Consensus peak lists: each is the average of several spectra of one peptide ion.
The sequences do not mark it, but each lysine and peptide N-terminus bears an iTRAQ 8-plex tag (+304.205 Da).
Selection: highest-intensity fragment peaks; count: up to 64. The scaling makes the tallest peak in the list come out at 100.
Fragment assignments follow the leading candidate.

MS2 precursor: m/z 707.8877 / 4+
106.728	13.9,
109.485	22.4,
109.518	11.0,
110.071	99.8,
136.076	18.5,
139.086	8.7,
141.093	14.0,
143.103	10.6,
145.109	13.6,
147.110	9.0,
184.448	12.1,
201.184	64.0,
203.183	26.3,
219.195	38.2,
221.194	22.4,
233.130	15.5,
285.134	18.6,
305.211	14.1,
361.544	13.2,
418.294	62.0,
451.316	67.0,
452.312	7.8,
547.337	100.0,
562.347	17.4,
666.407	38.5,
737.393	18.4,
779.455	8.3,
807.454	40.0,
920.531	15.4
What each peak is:
451.32	y1 +K
666.41	y3 +SQ
418.29	b1 +L
547.34	b2 +E
807.45	b4 +PY
920.53	b5 +I
737.39	b10++
562.35	y2-NH3
779.46	a4
285.13	internal HF
110.07	H immonium
136.08	Y immonium
305.21	cleaved tag
452.31	y1 iso1
Best hit: LEPYITDTVHFINDSISQK
Certainty: 90%
PTMs: only the fixed ones
Protein match: Adenylosuccinate synthetase, chloroplastic (PURA, Q96529)
Taxon: Arabidopsis thaliana

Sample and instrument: This one is from Arabidopsis thaliana. The technique used to fragment the peptides was HCD.